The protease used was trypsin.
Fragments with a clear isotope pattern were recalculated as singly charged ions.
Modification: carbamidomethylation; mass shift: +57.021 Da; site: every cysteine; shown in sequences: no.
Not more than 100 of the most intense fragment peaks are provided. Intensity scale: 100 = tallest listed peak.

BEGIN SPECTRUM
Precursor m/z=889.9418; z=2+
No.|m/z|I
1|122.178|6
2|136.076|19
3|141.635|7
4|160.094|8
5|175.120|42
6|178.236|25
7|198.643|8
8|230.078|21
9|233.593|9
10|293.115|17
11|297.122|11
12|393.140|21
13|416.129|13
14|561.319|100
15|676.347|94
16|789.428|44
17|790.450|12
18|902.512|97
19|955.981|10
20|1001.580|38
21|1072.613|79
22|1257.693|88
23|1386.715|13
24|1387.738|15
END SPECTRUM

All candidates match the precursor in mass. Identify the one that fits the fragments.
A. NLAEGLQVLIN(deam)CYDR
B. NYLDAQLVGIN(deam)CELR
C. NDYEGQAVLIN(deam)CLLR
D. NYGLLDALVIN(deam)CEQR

Best fit: C

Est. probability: 99%
Explained peaks: {"175.120": "y1", "561.319": "y4", "676.347": "y5", "789.428": "y6", "902.512": "y7", "1001.580": "y8", "1072.613": "y9", "1257.693": "y11", "1386.715": "y12", "230.078": "b2", "393.140": "b3", "293.115": "int(YE)", "136.076": "immonium Y"}